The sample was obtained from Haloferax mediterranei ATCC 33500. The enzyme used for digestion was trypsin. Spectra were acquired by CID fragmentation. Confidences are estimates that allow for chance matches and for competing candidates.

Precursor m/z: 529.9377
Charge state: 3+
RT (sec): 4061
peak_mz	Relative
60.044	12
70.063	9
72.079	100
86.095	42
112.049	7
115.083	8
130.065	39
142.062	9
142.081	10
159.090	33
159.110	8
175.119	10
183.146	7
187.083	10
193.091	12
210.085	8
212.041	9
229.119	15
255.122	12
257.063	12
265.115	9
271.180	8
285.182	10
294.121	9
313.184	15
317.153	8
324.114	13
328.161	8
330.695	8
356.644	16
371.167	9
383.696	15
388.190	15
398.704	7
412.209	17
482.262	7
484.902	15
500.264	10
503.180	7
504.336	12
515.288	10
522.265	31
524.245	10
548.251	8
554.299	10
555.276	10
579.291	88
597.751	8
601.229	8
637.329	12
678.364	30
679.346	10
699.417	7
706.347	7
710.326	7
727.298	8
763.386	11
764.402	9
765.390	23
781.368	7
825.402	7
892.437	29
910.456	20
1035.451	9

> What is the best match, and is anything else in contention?
1. SHEGLLWSVGYSPR [99%]

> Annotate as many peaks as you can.
mz,ion
175.119,y1
522.265,y4
579.291,y5
678.364,y6
765.390,y7
524.245,b5
637.329,b6
412.209,b7^2
910.456,b8
892.437,b8-H2O
60.044,a1
70.063,P immonium
72.079,V immonium
86.095,L/I immonium
159.090,W immonium

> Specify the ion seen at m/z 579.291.
m/z: 579.291 | Ion: y5 | Description: the last 5 residues (GYSPR), charge 1+

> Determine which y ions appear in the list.
y1, y4, y5, y6 and y7.

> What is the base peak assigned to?
For m/z 72.079, the assignment is V immonium: the immonium ion of valine.

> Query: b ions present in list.
b5, b6, b7 and b8.